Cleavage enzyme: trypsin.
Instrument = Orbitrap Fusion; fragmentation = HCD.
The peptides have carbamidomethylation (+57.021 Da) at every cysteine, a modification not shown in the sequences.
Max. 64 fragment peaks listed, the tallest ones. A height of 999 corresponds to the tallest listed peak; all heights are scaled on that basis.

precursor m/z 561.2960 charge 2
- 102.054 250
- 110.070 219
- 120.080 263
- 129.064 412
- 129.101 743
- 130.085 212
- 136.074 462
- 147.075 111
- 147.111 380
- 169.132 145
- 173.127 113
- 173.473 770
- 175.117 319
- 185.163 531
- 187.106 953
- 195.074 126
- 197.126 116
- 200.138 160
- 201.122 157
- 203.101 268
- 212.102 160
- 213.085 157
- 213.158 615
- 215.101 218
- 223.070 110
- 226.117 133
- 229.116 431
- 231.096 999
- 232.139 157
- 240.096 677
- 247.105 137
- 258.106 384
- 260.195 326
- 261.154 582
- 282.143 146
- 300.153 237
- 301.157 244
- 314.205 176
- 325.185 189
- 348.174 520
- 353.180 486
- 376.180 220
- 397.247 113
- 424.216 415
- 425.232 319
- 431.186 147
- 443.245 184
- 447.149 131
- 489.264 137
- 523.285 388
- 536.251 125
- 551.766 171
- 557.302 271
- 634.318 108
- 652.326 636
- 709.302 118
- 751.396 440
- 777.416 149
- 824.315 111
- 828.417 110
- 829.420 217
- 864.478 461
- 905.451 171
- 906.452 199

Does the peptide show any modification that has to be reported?
No modifications to list.

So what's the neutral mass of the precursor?
1120.577 Da. Working: subtract the proton mass 1.00728 from the m/z, then multiply by 2.

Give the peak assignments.
147.111: y1 +K, 261.154: y2 +N, 424.216: y3 +Y, 523.285: y4 +V, 652.326: y5 +E, 751.396: y6 +V, 864.478: y7 +L, 258.106: b2 +EQ, 129.101: y1-18, 130.085: y1-17, 634.318: y5-18, 240.096: b2-18, 353.180: b3-18, 102.054: a1, 136.074: imm. Y

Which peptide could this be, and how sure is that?
EQLVEVYNK
Posterior probability: 0.99

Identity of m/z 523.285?
What appears at m/z 523.285 is y4, namely the last 4 residues (VYNK), charge 1+.

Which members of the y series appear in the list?
y1, y2, y3, y4, y5, y6 and y7.